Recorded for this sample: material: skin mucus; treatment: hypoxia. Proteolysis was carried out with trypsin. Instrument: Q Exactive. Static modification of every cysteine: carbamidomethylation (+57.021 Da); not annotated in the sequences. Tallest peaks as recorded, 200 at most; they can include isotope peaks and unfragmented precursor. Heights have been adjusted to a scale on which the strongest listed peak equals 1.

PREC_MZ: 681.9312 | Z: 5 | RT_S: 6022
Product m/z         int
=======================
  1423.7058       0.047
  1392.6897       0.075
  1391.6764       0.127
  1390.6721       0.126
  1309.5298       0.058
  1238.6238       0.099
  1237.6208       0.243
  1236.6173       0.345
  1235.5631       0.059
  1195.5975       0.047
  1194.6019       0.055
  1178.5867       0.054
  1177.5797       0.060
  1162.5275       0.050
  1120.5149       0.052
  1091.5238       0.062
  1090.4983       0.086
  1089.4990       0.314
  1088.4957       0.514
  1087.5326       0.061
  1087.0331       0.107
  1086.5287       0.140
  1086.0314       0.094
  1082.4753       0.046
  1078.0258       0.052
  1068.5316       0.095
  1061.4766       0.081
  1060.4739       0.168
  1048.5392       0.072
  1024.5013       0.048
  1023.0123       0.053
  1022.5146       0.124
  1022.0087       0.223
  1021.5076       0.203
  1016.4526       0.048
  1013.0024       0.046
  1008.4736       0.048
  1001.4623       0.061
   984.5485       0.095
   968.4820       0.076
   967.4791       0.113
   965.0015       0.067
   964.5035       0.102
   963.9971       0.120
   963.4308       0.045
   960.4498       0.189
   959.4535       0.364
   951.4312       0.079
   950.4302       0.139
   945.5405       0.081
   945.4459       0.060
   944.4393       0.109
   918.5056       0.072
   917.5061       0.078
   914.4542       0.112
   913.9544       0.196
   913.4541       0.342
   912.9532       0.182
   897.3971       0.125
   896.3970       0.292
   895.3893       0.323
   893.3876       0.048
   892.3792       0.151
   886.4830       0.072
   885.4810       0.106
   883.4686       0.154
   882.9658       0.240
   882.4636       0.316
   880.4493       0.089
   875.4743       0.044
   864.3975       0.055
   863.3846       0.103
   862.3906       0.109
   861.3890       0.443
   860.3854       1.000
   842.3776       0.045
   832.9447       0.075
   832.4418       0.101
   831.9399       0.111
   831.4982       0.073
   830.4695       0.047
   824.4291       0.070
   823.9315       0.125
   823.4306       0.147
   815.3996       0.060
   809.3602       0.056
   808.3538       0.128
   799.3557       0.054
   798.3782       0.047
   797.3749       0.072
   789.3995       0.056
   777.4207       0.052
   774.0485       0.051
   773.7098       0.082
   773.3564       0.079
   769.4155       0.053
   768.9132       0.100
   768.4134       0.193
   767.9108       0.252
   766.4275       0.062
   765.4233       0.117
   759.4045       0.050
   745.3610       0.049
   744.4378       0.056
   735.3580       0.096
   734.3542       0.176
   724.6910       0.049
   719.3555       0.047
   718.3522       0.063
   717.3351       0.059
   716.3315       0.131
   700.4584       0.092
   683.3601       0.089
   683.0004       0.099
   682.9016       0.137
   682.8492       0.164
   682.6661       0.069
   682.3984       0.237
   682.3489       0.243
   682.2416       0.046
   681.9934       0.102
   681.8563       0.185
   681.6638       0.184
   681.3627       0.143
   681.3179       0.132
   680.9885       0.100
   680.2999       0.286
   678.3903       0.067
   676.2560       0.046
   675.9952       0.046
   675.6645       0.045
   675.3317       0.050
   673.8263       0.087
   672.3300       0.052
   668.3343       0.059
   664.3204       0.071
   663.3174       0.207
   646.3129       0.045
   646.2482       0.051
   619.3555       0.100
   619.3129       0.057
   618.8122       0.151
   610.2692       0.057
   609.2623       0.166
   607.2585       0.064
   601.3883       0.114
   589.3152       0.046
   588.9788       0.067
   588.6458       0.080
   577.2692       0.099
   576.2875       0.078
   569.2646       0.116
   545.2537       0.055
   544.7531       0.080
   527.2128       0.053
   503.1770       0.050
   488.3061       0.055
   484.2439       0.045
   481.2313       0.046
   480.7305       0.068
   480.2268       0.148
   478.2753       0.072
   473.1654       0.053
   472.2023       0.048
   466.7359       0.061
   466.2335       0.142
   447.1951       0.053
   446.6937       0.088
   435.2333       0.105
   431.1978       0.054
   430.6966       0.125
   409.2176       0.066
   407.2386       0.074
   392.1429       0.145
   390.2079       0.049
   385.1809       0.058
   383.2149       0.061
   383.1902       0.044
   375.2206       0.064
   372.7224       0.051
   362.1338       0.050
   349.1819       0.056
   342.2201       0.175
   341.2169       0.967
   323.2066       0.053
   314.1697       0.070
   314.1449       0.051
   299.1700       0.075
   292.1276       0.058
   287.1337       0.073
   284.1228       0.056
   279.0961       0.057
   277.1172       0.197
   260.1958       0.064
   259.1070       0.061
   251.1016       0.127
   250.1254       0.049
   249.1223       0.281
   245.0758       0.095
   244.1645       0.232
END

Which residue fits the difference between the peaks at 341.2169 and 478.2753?
Gap: 137.0584 | Match: histidine (H) | Residue mass: 137.0589

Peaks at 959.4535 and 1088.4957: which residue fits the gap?
The two peaks differ by 129.0422; this matches glutamate (E), residue mass 129.0426.

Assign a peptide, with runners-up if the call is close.
SGFERPADVEFEDYTQGIKPATSDSSLHPPK, confident

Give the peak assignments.
- 244.16: y_2
- 245.08: int. ED
- 249.12: int. FE-CO
- 250.13: int. FE-CO 13C
- 251.10: int. DY-CO
- 259.11: int. FE-H2O
- 277.12: int. FE
- 279.10: int. DY
- 284.12: int. PAD
- 287.13: int. TQG
- 292.13: b_3
- 299.17: int. QGI
- 323.21: y_3-H2O
- 341.22: y_3
- 342.22: y_3 13C
- 383.19: int. PADV
- 383.21: y_7++
- 392.14: int. FED
- 430.70: b_8++
- 431.20: b_8++ 13C
- 435.23: int. SLHP
- 472.20: int. PATSD
- 478.28: y_4
- 480.23: b_9++
- 480.73: b_9++ 13C
- 481.23: b_9++ 13C2
- 484.24: y_9++
- 544.75: b_10++
- 545.25: b_10++ 13C
- 577.27: b_5
- 588.65: y_17+++
- 588.98: y_17+++ 13C
- 589.32: y_17+++ 13C2
- 618.81: y_12++
- 619.31: y_12++ 13C
- 678.39: y_6
- 745.36: b_7
- 759.40: y_15-NH3++
- 765.42: y_7
- 766.43: y_7 13C
- 767.91: y_15++
- 768.41: y_15++ 13C
- 768.91: y_15++ 13C2
- 769.42: y_15++ 13C3
- 823.43: y_16-NH3++
- 823.93: y_16-NH3++ 13C
- 824.43: y_16-NH3++ 13C2
- 831.94: y_16++
- 832.44: y_16++ 13C
- 832.94: y_16++ 13C2
- 842.38: b_8-H2O
- 860.39: b_8
- 861.39: b_8 13C
- 862.39: b_8 13C2
- 880.45: y_8
- 882.46: y_17++
- 882.97: y_17++ 13C
- 883.47: y_17++ 13C2
- 959.45: b_9
- 960.45: b_9 13C
- 964.00: y_18++
- 964.50: y_18++ 13C
- 965.00: y_18++ 13C2
- 967.48: y_9
- 968.48: y_9 13C
- 1013.00: y_19-NH3++
- 1021.51: y_19++
- 1022.01: y_19++ 13C
- 1022.51: y_19++ 13C2
- 1023.01: y_19++ 13C3
- 1068.53: y_10
- 1086.03: y_20++
- 1086.53: y_20++ 13C
- 1087.03: y_20++ 13C2
- 1087.53: y_20++ 13C3
- 1088.50: b_10
- 1089.50: b_10 13C
- 1090.50: b_10 13C2
- 1235.56: b_11
- 1236.62: y_12
- 1237.62: y_12 13C
- 1238.62: y_12 13C2
Apparently also in the isolation window: KGFIGPGIDVPAPDMSTGER [z=3] - y_6 680.30, b_9 885.48, y_8 892.38, b_10 984.55, y_10 1060.47